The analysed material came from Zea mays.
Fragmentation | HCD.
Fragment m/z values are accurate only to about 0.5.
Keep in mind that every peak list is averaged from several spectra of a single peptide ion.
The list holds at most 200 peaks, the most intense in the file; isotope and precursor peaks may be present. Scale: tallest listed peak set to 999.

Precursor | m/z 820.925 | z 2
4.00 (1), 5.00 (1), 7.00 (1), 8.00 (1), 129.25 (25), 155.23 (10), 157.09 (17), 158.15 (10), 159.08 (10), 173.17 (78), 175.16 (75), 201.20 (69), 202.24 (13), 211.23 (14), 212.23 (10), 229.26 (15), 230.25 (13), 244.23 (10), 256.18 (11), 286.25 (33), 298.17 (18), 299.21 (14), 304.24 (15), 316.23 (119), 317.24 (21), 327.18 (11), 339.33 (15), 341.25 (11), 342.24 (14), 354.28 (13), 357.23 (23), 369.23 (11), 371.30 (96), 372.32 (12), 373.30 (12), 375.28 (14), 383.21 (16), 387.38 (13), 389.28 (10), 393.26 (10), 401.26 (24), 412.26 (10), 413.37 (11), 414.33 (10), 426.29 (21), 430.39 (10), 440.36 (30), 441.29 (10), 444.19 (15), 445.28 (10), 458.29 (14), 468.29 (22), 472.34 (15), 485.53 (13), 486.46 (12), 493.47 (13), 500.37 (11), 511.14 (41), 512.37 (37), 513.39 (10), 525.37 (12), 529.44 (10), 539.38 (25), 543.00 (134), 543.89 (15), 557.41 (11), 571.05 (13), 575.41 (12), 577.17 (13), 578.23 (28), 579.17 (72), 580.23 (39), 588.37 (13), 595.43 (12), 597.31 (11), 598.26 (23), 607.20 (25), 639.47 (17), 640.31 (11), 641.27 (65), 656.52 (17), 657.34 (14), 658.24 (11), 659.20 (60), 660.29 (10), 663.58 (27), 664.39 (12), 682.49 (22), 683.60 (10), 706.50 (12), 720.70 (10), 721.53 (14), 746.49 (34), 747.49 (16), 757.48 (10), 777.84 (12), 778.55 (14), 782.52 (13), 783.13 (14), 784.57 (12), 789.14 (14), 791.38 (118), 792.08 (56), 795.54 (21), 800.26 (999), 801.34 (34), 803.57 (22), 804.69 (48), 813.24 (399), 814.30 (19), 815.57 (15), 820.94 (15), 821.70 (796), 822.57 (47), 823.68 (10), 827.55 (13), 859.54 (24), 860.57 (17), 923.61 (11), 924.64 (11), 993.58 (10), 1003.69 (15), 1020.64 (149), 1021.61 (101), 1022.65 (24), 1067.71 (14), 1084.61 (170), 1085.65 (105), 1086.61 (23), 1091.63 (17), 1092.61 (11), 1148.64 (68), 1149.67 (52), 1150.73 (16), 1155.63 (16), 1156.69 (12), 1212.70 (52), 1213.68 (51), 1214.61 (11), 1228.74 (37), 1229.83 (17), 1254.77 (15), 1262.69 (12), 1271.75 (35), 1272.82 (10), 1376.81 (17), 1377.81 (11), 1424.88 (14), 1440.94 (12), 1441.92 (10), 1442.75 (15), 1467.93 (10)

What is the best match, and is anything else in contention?
TVDIGAPQLSM[Oxidation]HSIR
Confidence in the match: high

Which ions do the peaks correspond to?
173.17 a2, 175.16 y1, 201.20 b2, 316.23 b3, 357.23 y3-H2O, 401.26 a4, 468.29 b5-H2O, 512.37 y4, 513.39 y4 M+1, 539.38 b6-H2O, 543.00 y9++, 663.58 y12++, 746.49 y6, 747.49 y6 M+1, 859.54 y7, 860.57 y7 M+1, 1084.61 y9, 1085.65 y9 M+1, 1212.70 y11

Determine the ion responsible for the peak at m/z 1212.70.
m/z 1212.70 is due to y11, that is, the last 11 residues (GAPQLSMHSIR), charge 1+.